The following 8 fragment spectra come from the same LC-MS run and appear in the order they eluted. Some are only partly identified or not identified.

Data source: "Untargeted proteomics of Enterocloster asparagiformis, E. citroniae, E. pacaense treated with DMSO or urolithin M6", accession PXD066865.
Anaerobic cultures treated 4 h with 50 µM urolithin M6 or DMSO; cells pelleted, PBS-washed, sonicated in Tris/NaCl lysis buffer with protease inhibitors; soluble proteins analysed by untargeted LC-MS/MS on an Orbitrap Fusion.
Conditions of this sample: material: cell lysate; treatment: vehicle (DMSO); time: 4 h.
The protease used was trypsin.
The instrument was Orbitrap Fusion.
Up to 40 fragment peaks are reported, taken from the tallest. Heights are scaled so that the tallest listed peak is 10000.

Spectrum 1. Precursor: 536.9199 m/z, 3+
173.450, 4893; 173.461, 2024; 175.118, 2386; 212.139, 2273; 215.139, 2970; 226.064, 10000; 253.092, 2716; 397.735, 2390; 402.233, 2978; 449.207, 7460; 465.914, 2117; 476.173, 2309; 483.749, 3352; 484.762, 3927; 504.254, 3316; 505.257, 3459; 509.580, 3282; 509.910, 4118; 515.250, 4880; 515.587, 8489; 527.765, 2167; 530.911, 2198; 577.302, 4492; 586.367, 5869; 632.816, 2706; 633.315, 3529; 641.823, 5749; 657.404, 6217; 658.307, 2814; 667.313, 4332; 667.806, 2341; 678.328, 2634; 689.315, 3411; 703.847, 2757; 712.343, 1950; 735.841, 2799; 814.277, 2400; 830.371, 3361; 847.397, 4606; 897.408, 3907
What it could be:
  HDGGM[+15.9949]DANHAAQLVR as its M+1 isotope (prob. 70%)
What each peak is: 175.118 = y(1), 586.367 = y(5), 657.404 = y(6), 397.735 = y(7)++, 678.328 = y(13)++, 735.841 = y(14)++, 253.092 = b(2), 814.277 = b(8), 476.173 = b(9)++, 703.847 = y(14)-CH4SO++, 515.250 = precursor-CH4SO+++, 530.911 = precursor-NH3+++, 515.587 = precursor-CH4SO+++ iso1

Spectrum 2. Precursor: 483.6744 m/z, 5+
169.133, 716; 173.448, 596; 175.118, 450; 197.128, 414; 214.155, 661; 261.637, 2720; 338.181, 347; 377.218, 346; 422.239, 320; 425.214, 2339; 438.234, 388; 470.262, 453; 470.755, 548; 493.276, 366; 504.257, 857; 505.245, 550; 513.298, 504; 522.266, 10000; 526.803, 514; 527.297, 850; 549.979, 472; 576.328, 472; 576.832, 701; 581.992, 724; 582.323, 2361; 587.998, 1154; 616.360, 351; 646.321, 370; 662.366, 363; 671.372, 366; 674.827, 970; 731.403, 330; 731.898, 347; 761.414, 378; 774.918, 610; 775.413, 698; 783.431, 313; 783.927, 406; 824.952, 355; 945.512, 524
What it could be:
  QIVDHKHVLVNGKPVNIPSYR as its M+1 isotope (prob. 70%)
  QIVDHKHVLVN[+0.9840]GKPVNIPSYR (prob. 20%)
What each peak is under the best match: 175.118 = y(1), 338.181 = y(2), 425.214 = y(3), 522.266 = y(4), 261.637 = y(4)++, 945.512 = y(8), 504.257 = y(4)-H2O, 505.245 = y(4)-NH3, 438.234 = b(4)-H2O, 470.262 = b(8)-H2O++, 470.755 = b(8)-NH3++, 526.803 = b(9)-H2O++, 527.297 = b(9)-NH3++, 576.832 = b(10)-NH3++, 662.366 = b(12)-NH3++, 214.155 = a(2), 169.133 = int(PV-CO), 197.128 = int(PV)

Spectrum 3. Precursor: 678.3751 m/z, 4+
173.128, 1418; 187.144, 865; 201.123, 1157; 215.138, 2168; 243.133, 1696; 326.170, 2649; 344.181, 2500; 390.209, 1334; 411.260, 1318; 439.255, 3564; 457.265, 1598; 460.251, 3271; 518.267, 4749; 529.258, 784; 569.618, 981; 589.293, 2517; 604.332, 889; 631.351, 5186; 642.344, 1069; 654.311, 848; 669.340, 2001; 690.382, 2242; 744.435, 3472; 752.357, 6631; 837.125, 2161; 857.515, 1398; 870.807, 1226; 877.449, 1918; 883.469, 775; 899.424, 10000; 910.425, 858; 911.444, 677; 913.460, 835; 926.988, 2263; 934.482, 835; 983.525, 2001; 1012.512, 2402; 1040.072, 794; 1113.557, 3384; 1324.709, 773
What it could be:
  VTGPETQKVAAELKDGEVLLLQNTR as its M+1 isotope (prob. 90%)
PTMs: none
Theoretical neutral mass: 2708.4709 Da
Matched intensity: 34%
Bonds covered: 9 of 24
Order taken from the database: G3-L13, K14-E17, N23-R25
What each peak is: 390.209 = y(3), 518.267 = y(4), 631.351 = y(5), 744.435 = y(6), 857.515 = y(7), 837.125 = y(23)+++, 870.807 = y(24)+++, 201.123 = b(2), 1324.709 = b(13), 877.449 = b(17)++, 926.988 = b(18)++, 983.525 = b(19)++, 1040.072 = b(20)++, 173.128 = a(2)

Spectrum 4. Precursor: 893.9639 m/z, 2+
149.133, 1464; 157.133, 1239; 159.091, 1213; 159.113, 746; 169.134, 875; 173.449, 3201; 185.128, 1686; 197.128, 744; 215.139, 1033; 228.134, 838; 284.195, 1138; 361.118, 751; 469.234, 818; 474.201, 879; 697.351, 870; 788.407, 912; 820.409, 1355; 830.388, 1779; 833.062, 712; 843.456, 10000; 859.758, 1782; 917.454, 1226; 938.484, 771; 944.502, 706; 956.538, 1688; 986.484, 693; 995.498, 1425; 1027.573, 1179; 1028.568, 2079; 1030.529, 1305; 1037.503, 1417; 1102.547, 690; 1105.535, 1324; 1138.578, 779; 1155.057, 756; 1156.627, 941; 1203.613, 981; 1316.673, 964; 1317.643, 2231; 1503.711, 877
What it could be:
  AIVWC[+58.0055]QAIPGTAAAIDK as its M+1 isotope (prob. 80%)
  AIVWC[+58.0055]Q[+0.9840]AIPGTAAAIDK (prob. 10%)
What each peak is under the best match: 843.456 = y(9), 956.538 = y(10), 1027.573 = y(11), 185.128 = b(2), 284.195 = b(3), 830.388 = b(7), 157.133 = a(2), 361.118 = int(C[+58.0055]QA), 474.201 = int(C[+58.0055]QAI), 159.091 = immonium W, 1028.568 = y(11) iso1

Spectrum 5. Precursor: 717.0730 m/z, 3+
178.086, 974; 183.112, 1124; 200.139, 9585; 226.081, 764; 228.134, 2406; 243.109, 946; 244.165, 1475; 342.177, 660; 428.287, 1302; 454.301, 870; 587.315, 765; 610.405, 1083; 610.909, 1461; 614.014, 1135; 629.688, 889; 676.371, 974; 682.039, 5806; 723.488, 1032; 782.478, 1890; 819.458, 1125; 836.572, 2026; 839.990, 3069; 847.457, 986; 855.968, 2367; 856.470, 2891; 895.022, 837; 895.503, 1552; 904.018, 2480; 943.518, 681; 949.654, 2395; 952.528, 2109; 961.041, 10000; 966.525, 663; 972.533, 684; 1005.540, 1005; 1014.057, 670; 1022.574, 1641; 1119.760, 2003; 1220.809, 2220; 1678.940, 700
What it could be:
  NINQDEDVTGILLLRPLPK as its M+1 isotope (prob. 99%)
PTMs: none
Theoretical neutral mass: 2147.1950 Da
Matched intensity: 65%
Bonds covered: 12 of 18
Order taken from the database: N1-I2, E6-V8, G10-I11, P16-L17, P18-K19
What each peak is: 244.165 = y(2), 454.301 = y(4), 610.405 = y(5), 723.488 = y(6), 836.572 = y(7), 949.654 = y(8), 1119.760 = y(10), 1220.809 = y(11), 610.909 = y(11)++, 782.478 = y(14)++, 839.990 = y(15)++, 904.018 = y(16)++, 961.041 = y(17)++, 228.134 = b(2), 342.177 = b(3), 895.022 = y(16)-H2O++, 895.503 = y(16)-NH3++, 952.528 = y(17)-NH3++, 200.139 = a(2), 243.109 = int(NQ)

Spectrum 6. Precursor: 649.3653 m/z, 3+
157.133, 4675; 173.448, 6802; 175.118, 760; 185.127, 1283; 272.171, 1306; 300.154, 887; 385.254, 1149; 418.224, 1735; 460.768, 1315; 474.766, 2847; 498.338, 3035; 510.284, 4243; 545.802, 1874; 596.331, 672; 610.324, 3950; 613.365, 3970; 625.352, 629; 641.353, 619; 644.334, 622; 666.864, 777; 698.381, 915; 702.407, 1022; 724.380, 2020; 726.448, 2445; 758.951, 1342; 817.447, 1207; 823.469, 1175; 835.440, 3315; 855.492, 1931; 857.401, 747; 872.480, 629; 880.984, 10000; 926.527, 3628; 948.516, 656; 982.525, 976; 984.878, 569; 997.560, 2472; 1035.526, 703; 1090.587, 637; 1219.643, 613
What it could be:
  AIDEIRHLAAEIDLLPR as its M+1 isotope (prob. 99%)
PTMs: none
Theoretical neutral mass: 1944.0793 Da
Matched intensity: 81%
Bonds covered: 16 of 16
Order taken from the database: none
What each peak is: 175.118 = y(1), 272.171 = y(2), 385.254 = y(3), 498.338 = y(4), 613.365 = y(5), 726.448 = y(6), 855.492 = y(7), 926.527 = y(8), 997.560 = y(9), 702.407 = y(12)++, 758.951 = y(13)++, 823.469 = y(14)++, 880.984 = y(15)++, 625.352 = y(16)+++, 185.127 = b(2), 300.154 = b(3), 698.381 = b(6), 835.440 = b(7), 418.224 = b(7)++, 948.516 = b(8), 474.766 = b(8)++, 510.284 = b(9)++, 1090.587 = b(10), 545.802 = b(10)++, 1219.643 = b(11), 610.324 = b(11)++, 666.864 = b(12)++, 724.380 = b(13)++, 157.133 = a(2)

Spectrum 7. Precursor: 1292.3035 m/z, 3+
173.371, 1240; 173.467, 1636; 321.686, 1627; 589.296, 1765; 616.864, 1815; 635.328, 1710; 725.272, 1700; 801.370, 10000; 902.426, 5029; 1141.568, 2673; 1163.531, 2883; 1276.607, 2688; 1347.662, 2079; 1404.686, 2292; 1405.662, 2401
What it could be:
  IGDGEITRDAIQQALAESQNTGVTGALNFTPDGDIER as its M+2 isotope (prob. 90%)
PTMs: none
Theoretical neutral mass: 3871.8824 Da
Matched intensity: 75%
Bonds covered: 9 of 36
Order taken from the database: I1-I11, Q13-T24, N28-F29, P31-D32, G33-R37
What each peak is: 589.296 = y(5), 801.370 = y(7), 902.426 = y(8), 1163.531 = y(10), 1276.607 = y(11), 1347.662 = y(12), 1404.686 = y(13), 1141.568 = b(11), 635.328 = b(12)++

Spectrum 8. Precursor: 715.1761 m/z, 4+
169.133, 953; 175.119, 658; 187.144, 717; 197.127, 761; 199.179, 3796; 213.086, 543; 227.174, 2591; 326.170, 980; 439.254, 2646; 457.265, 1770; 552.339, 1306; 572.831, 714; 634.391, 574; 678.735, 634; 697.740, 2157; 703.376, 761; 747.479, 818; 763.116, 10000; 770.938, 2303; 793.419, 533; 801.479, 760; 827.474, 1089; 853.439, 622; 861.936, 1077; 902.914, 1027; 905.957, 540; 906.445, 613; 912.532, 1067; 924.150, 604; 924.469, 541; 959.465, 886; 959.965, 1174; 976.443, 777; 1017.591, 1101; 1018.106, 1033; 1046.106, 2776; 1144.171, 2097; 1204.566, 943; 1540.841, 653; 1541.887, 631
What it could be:
  IIETIPVGPLGLIPLKGISELGEKVDR as its M+1 isotope (prob. 90%)
PTMs: none
Theoretical neutral mass: 2855.6736 Da
Matched intensity: 70%
Bonds covered: 10 of 26
Order taken from the database: E3-T4, P6-V7, P9-L10, G11-L12, P14-L21, G22-D26
What each peak is: 175.119 = y(1), 703.376 = y(6), 770.938 = y(14)++, 827.474 = y(15)++, 912.532 = y(17)++, 1017.591 = y(19)++, 678.735 = y(19)+++, 1046.106 = y(20)++, 697.740 = y(20)+++, 1144.171 = y(22)++, 763.116 = y(22)+++, 227.174 = b(2), 457.265 = b(4), 439.254 = b(4)-H2O, 552.339 = b(5)-H2O, 199.179 = a(2), 169.133 = int(PV-CO), 197.127 = int(PV)